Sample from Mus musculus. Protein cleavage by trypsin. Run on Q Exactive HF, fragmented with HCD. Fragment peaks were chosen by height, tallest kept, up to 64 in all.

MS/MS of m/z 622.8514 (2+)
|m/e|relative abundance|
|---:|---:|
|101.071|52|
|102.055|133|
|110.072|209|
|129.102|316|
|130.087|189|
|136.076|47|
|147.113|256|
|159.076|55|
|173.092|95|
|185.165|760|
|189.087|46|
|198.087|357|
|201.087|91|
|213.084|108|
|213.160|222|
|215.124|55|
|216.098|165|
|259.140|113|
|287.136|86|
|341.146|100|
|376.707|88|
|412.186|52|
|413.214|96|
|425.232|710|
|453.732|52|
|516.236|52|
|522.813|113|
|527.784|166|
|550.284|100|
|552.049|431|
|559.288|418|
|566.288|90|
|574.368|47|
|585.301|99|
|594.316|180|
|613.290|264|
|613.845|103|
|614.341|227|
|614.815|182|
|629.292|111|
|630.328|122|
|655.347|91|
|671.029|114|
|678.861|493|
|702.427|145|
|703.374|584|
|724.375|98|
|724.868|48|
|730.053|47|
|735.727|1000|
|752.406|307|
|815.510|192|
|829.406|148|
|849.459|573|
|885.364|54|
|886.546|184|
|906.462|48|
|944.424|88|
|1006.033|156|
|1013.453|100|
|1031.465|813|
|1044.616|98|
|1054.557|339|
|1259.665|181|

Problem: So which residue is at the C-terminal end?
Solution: Lysine, i.e. K.

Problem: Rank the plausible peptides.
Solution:
  EASAALQVRATK, probability 0.99

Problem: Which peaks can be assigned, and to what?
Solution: 129.102 y1-18 | 147.113 y1 | 614.341 prec-17^2+ | 815.510 y7 | 130.087 y1-17 | 886.546 y8 | 702.427 y6 | 102.055 a1 | 522.813 y10^2+ | 613.845 prec-18^2+ | 341.146 b4-18 | 1044.616 y10 | 173.092 a2 | 201.087 b2 | 101.071 Q immonium | 412.186 b5-18 | 574.368 y5
Probable second peptide in the scan: ASGAPPGGQQRQGPPQKPPGPAGPTR (4+), giving 159.076 b2 | 216.098 b3 | 287.136 b4 | 655.347 y7 | 752.406 y8 | 849.459 y9